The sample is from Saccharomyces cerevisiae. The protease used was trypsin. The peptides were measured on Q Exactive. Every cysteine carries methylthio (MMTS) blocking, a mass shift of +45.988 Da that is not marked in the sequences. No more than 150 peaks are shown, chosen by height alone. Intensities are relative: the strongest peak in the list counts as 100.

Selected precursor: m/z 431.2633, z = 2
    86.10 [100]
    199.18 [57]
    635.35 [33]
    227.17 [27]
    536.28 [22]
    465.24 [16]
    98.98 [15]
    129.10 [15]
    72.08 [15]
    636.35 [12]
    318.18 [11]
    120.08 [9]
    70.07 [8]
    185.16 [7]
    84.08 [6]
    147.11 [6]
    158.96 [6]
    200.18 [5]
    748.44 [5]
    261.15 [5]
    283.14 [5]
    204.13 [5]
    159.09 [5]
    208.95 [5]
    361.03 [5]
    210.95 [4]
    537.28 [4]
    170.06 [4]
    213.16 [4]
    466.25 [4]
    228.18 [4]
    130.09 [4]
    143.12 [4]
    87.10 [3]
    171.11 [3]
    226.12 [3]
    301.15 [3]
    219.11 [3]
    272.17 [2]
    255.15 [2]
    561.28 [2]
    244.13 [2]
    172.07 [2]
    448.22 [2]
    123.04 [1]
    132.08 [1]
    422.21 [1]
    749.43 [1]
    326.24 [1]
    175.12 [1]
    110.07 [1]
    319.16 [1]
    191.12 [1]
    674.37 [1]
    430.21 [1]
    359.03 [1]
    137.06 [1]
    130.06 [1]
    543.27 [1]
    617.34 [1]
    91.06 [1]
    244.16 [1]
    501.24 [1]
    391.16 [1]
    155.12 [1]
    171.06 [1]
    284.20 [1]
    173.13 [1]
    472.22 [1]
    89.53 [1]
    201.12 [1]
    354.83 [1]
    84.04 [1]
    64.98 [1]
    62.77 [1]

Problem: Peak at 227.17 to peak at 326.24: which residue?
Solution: gap=99.07; residue=valine (V); residue mass=99.07

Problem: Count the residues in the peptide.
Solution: It contains 8 residues.

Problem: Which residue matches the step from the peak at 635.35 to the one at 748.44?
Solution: A difference of 113.09 is observed; it matches leucine or isoleucine (L/I), residue mass 113.08.

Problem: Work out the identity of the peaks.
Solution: 72.08 immonium V, 84.08 immonium K-NH3, 86.10 immonium L/I, 87.10 immonium L/I isotope, 120.08 immonium F, 129.10 y1-H2O, 130.09 y1-NH3, 143.12 internal VA-CO, 147.11 y1, 171.11 internal VA, 172.07 internal GN, 185.16 internal LV-CO, 191.12 internal AF-CO, 199.18 a2, 200.18 a2 isotope, 213.16 internal LV, 219.11 internal AF, 227.17 b2, 228.18 b2 isotope, 244.13 y2-NH3, 261.15 y2, 284.20 internal LVA, 301.15 y3-NH3, 318.18 y3, 326.24 b3, 448.22 y4-NH3, 465.24 y4, 466.25 y4 isotope, 536.28 y5, 537.28 y5 isotope, 635.35 y6, 636.35 y6 isotope, 748.44 y7, 749.43 y7 isotope

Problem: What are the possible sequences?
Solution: LLVAFGNK
Estimated confidence: confident